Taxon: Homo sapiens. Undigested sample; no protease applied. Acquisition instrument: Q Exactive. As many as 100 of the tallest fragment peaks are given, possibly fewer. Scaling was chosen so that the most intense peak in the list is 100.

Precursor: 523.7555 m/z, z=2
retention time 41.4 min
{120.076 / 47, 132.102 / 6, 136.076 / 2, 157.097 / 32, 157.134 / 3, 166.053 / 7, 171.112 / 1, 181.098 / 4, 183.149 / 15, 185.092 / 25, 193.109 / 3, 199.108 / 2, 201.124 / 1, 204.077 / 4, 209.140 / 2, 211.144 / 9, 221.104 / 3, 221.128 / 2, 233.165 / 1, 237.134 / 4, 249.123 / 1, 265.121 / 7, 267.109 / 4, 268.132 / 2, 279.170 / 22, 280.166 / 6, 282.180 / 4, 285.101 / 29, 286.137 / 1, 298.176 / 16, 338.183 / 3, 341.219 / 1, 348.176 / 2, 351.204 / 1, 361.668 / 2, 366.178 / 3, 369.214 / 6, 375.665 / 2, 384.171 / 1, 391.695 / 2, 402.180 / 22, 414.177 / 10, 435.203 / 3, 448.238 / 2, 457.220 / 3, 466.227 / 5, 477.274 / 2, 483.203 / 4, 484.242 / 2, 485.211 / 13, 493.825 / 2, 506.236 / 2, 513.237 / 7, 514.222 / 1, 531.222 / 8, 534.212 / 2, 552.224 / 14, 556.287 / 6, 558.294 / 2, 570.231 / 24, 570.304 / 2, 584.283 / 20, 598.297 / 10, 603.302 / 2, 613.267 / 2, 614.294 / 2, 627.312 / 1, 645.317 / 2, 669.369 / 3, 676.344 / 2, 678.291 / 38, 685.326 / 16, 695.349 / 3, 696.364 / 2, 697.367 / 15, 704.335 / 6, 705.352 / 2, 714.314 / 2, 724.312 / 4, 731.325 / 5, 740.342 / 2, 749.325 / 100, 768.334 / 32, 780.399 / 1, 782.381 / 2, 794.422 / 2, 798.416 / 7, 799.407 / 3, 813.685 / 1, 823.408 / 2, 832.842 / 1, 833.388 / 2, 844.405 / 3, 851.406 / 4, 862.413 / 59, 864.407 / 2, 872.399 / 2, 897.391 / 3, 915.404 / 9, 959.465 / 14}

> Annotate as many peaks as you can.
157.10 [a2], 166.05 [y1], 183.15 [int. PL-CO], 185.09 [b2], 201.12 [y2-CH4SO], 209.14 [int. HV-CO], 211.14 [int. PL], 237.13 [int. HV], 265.12 [y2], 267.11 [int. EH], 280.17 [b3-H2O], 282.18 [int. PLA], 298.18 [b3], 338.18 [y3-CH4SO], 341.22 [a4], 351.20 [b4-H2O], 366.18 [int. EHV], 369.21 [b4], 384.17 [y3-H2O], 391.70 [b7^2], 402.18 [y3], 414.18 [int. FEH], 485.21 [int. AFEH], 531.22 [y4], 558.29 [int. PLAFE], 614.29 [y5-CH4SO], 627.31 [b6-H2O], 678.29 [y5], 685.33 [y6-CH4SO], 695.35 [int. PLAFEH], 749.33 [y6], 782.38 [b7], 798.42 [y7-CH4SO], 844.41 [y7-H2O], 862.41 [y7], 959.47 [y8]

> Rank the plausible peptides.
SPLAFEHVM[+15.9949]
Reliability: confident

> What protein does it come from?
Sortilin-related receptor (SORL1, Q92673), residues 1829 to 1837.

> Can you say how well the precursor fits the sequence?
Theory gives m/z 523.7524; the error is then +5.9 ppm.

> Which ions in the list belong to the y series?
y1, y2, y3, y4, y5, y6, y7 and y8.